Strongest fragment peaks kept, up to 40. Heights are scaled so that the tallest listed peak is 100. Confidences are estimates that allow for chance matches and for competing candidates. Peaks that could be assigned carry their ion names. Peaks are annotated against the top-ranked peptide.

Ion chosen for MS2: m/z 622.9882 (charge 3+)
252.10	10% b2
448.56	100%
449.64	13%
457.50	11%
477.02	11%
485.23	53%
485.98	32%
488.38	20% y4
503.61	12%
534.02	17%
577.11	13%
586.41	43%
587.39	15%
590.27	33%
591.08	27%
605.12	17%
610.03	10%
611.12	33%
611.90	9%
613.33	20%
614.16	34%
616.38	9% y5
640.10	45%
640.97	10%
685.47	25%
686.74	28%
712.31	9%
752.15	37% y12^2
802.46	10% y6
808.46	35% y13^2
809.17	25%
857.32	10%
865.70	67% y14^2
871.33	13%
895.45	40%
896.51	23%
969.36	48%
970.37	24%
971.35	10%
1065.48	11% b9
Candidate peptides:
  HNIIQNSEEWKELAR - strong, 90%
Formula: C81H127N25O26 | Monoisotopic mass: 1865.9384 Da | Precursor error: +2.3 ppm | Intensity explained: 20% | Bond coverage: 6 of 14 | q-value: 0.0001 | Stretches of unproven order: I4-E9, E12-R15

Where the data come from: The study's record names Bathymodiolus thermophilus and Bathymodiolus azoricus. Digestion enzyme: trypsin. MS2 resolution: low (0.5 m/z tolerance).